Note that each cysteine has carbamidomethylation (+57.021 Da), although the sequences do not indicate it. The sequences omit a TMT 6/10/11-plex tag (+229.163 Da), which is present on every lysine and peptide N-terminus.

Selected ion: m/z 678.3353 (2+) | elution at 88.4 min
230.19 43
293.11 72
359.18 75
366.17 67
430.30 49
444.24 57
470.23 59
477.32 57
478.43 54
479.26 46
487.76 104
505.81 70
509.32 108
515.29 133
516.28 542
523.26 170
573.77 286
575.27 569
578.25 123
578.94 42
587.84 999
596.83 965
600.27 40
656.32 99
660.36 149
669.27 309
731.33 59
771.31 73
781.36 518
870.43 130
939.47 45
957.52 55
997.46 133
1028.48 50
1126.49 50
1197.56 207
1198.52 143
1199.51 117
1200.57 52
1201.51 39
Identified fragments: 781.36 y7; 997.46 y9; 359.18 b1; 575.27 b3; 731.33 b4; 444.24 b6^2; 487.76 b7^2; 523.26 b8^2; 587.84 b9^2; 293.11 y2-H2O; 771.31 b5-NH3; 870.43 b6-NH3; 957.52 b7-NH3; 1028.48 b8-NH3; 669.27 precursor-H2O^2
Sequence: ETDRGVSAEY
Probability correct: 99%
Elemental formula: C54[13C]4H91N14[15N]O22
Monoisotopic mass: 1354.6568 Da
Bond coverage: 7 of 9
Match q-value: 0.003
Taxon: Rattus norvegicus
Measured neutral mass: 1354.656 Da
Order not fixed by the main ion series: T2-D3, G5-V6

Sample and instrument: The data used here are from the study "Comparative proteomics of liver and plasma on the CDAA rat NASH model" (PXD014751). Species sampled: Rattus norvegicus. Protease: trypsin. Instrument and fragmentation method: Orbitrap Fusion Lumos, CID. Expect fragment mass errors of up to 0.5 m/z.